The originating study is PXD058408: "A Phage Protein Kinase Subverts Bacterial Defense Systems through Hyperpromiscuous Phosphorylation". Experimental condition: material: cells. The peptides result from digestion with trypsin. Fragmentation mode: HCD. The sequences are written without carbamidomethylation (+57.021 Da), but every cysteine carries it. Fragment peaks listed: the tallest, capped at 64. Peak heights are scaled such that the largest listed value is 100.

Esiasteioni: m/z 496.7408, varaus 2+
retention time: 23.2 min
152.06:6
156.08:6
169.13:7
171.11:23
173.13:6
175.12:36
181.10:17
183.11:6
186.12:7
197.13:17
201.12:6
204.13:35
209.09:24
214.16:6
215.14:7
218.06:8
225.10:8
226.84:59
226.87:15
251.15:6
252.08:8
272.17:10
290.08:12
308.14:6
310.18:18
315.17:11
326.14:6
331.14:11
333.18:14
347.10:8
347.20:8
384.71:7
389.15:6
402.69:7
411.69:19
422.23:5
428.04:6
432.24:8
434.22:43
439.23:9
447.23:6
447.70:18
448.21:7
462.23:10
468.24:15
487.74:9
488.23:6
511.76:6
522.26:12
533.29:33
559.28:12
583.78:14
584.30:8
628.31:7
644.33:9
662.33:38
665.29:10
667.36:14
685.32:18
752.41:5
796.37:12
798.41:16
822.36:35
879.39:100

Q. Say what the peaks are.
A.
y2: 204.13
y3: 333.18
y4: 434.22
y5: 533.29
y6: 662.33
y7: 822.36
y7^2+: 411.69
y8: 879.39
b2: 171.11
b3: 331.14
y2-H2O: 186.12
y3-H2O: 315.17
y6-H2O: 644.33
y7-H2O^2+: 402.69
internal VT-CO: 173.13
internal VT-H2O: 183.11
internal VT: 201.12
internal GC: 218.06
internal CE: 290.08
internal GCE: 347.10
internal CEV: 389.15

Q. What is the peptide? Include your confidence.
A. LGCEVTEGK
Confidence: 99%

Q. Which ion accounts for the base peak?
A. m/z 879.39 corresponds to y8, i.e. the last 8 residues (GCEVTEGK), charge 1+.

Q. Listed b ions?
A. b2 and b3.